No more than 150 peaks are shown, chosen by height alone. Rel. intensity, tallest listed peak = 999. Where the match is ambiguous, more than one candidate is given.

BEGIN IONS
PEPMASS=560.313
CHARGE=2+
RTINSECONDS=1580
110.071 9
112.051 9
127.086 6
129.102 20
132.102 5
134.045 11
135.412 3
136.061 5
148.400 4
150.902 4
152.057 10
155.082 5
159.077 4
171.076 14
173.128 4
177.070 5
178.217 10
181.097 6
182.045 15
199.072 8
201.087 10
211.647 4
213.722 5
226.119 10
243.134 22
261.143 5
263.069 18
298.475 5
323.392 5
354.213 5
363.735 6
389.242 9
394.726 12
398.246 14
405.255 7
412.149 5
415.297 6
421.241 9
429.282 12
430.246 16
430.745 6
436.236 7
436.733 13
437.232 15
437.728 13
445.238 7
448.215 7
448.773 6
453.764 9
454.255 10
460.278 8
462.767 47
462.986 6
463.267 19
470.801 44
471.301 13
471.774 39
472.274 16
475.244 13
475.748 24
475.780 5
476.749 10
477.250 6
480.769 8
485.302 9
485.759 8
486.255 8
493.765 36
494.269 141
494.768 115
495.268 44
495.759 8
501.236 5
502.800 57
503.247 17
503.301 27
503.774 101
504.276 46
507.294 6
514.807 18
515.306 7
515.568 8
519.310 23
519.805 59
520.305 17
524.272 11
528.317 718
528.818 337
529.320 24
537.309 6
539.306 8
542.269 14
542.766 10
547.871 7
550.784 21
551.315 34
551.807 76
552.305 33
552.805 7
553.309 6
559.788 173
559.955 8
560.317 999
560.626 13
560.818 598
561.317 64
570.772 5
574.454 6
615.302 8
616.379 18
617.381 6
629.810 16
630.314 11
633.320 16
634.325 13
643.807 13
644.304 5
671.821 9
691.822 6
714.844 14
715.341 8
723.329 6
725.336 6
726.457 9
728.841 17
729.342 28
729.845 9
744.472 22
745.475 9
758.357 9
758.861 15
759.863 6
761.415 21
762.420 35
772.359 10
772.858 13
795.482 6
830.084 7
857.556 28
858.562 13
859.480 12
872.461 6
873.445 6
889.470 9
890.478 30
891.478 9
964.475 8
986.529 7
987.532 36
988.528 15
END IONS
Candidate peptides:
  DM[Oxidation]LKRKAEL - 99%
Formula: C47H86N14O15S
Intensity explained: 61%
Bond coverage: 8 of 8
Species: Homo sapiens
Observed mass: 1118.611 Da
Order taken from the database: none
Ion assignments:
* 132.102 = y1+
* 199.072 = b2-CH4SO+
* 243.134 = y2-H2O+
* 261.143 = y2+
* 263.069 = b2+
* 363.735 = y6-H2O++
* 394.726 = b6++
* 421.241 = b7-H2O++
* 429.282 = y7++
* 430.246 = b7++
* 430.745 = b7++ 13C
* 460.278 = y4+
* 470.801 = y8-CH4SO++
* 471.301 = y8-CH4SO++ 13C
* 485.759 = b8-H2O++
* 502.800 = y8++
* 503.301 = y8++ 13C
* 528.317 = precursor-CH4SO++
* 528.818 = precursor-CH4SO++ 13C
* 529.320 = precursor-CH4SO++ 13C2
* 560.317 = precursor++
* 560.818 = precursor++ 13C
* 561.317 = precursor++ 13C2
* 616.379 = y5+
* 617.381 = y5+ 13C
* 726.457 = y6-H2O+
* 744.472 = y6+
* 745.475 = y6+ 13C
* 795.482 = b7-CH4SO+
* 857.556 = y7+
* 858.562 = y7+ 13C
* 859.480 = b7+
Apparently also in the isolation window: MPQKERESI, charge 2, m/z 559.29; its peaks: y4+ 504.276, y5+ 633.320, y6+ 761.415, y7+ 889.470, y8+ 986.529

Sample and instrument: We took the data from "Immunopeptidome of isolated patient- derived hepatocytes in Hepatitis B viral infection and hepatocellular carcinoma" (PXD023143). The sample was taken from Homo sapiens. Conditions of this sample: extract: HLA-I bound peptides (immunoprecipitation). Take into account that no protease digestion was applied to these peptides. The measurements used Orbitrap Fusion Lumos as the mass spectrometer and HCD for fragmentation.